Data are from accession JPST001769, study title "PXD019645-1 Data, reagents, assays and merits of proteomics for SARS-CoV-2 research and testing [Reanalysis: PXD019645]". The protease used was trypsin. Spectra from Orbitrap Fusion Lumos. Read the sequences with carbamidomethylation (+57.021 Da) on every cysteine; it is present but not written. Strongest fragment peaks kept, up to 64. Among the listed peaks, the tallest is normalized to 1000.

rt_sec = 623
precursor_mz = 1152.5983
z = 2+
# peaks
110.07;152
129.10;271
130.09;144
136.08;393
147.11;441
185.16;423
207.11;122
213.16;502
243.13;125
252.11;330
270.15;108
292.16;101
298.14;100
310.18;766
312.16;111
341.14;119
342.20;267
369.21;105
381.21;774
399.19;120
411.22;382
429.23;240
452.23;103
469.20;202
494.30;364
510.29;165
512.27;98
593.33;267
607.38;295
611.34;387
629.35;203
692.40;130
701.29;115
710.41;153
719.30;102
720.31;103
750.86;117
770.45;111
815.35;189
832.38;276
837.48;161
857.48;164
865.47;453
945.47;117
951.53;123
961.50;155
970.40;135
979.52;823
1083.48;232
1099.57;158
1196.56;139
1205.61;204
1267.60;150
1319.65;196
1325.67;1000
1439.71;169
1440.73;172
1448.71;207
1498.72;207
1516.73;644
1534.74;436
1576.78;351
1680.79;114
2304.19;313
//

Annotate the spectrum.
147.11: y1 +K, 310.18: y2 +Y, 381.21: y3 +A, 494.30: y4 +I, 607.38: y5 +L, 770.45: y6 +Y, 857.48: y7 +S, 1099.57: y9 +NQ, 1325.67: y11 +PE, 1439.71: y12 +N, 1576.78: y13 +H, 213.16: b2 +VL, 342.20: b3 +E, 429.23: b4 +S, 629.35: b6 +VT, 865.47: b8 +VH, 979.52: b9 +N, 1205.61: b11 +PE, 1319.65: b12 +N, 1534.74: b14 +QS, 129.10: y1-H2O, 130.09: y1-NH3, 292.16: y2-H2O, 411.22: b4-H2O, 510.29: b5-H2O, 611.34: b6-H2O, 710.41: b7-H2O, 961.50: b9-H2O, 1516.73: b14-H2O, 1680.79: b15-NH3, 185.16: a2, 837.48: a8, 951.53: a9, 2304.19: prec, 243.13: int(LE), 252.11: int(HN), 341.14: int(NPE), 452.23: int(TVHN), 469.20: int(PENQ), 110.07: imm(H), 136.08: imm(Y)

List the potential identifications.
VLESVTVHNPENQSYLIAYK
P(correct): 99%